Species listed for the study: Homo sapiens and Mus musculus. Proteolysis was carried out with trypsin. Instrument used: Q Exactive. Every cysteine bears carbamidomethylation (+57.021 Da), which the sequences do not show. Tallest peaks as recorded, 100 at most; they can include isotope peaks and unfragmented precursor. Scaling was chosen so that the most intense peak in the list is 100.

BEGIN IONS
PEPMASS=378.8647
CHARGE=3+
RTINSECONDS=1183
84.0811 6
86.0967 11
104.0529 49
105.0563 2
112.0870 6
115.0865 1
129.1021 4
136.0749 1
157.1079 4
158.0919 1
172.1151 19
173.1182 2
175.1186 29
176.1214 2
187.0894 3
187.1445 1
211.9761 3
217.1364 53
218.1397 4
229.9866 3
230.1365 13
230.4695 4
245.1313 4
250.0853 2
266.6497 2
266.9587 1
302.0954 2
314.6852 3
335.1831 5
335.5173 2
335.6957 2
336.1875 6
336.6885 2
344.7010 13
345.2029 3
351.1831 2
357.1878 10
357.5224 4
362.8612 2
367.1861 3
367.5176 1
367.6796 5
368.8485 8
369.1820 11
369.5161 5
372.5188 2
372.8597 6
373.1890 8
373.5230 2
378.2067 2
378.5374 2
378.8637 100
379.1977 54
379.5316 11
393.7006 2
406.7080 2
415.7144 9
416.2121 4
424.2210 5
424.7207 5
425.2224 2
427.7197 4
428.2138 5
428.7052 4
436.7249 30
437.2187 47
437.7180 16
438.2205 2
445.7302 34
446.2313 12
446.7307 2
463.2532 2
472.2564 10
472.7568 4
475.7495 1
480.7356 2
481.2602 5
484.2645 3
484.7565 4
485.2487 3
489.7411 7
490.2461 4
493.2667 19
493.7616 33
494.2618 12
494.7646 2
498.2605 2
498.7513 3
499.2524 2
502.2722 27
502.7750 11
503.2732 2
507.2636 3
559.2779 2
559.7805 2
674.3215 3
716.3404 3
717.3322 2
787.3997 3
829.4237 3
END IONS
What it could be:
#1 MISDRNSRR (99%)
Formula: C43H79N19O15S; Theoretical neutral mass: 1133.5724 Da; Matched intensity: 73%; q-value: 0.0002
Assignments:
| m/z | ion |
|---|---|
| 378.8637 | precursor^3+ |
| 379.1977 | precursor^3+ isotope |
| 217.1364 | a2 |
| 104.0529 | imm M |
| 437.2187 | y7-NH3^2+ |
| 445.7302 | y7^2+ |
| 493.7616 | y8-NH3^2+ |
| 436.7249 | y7-H2O^2+ |
| 175.1186 | y1 |
| 502.2722 | y8^2+ |
| 493.2667 | y8-H2O^2+ |
| 437.7180 | y7-NH3^2+ isotope |
| 344.7010 | y5^2+ |
| 494.2618 | y8-NH3^2+ isotope |
| 446.2313 | y7^2+ isotope |
| 502.7750 | y8^2+ isotope |
| 379.5316 | precursor^3+ 2nd isotope |
| 86.0967 | imm L/I |
| 373.1890 | precursor-NH3^3+ |
| 336.1875 | y5-NH3^2+ |
| 372.8597 | precursor-H2O^3+ |
| 112.0870 | imm R-NH3 |
| 335.1831 | y8^3+ |
| 157.1079 | y1-H2O |
| 245.1313 | b2 |
| 218.1397 | a2 isotope |
| 345.2029 | y5^2+ isotope |
| 438.2205 | y7-NH3^2+ 2nd isotope |
| 335.6957 | y5-H2O^2+ |
| 336.6885 | y5-NH3^2+ isotope |
| 717.3322 | b6 |
| 105.0563 | imm M isotope |
| 335.5173 | y8^3+ isotope |
| 393.7006 | y6-NH3^2+ |
| 494.7646 | y8-NH3^2+ 2nd isotope |
| 373.5230 | precursor-NH3^3+ isotope |
| 480.7356 | b8^2+ |
| 503.2732 | y8^2+ 2nd isotope |
| 176.1214 | y1 isotope |
| 266.6497 | y4^2+ |
| 446.7307 | y7^2+ 2nd isotope |
| 158.0919 | y1-NH3 |